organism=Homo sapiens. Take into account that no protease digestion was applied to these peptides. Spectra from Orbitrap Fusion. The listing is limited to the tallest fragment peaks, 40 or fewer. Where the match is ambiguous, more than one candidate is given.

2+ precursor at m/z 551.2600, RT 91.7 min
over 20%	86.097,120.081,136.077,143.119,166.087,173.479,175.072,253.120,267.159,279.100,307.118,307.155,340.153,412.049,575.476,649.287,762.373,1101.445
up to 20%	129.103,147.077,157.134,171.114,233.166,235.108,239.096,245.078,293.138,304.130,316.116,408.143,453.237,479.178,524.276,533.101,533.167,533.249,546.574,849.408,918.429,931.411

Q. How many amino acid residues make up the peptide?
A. Residue count: 10.

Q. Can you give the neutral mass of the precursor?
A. First m/z − 1.00728, then × 2: 1100.505 Da.

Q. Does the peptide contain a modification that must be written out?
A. None to report.

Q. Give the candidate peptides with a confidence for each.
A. GIYDEAISSF
Reliability: 99%
Other candidates: none

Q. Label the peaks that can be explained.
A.
immonium L/I	86.097
immonium F	120.081
immonium Y	136.077
a2	143.119
internal SS-CO	147.077
y1	166.087
b2	171.114
internal SS	175.072
y2-H2O	235.108
internal DE	245.078
y2	253.120
internal YD	279.100
internal DEA	316.116
y3	340.153
internal YDE	408.143
y4	453.237
internal YDEA	479.178
y5	524.276
b6	649.287
b7	762.373
b8	849.408
b9-H2O	918.429
y8	931.411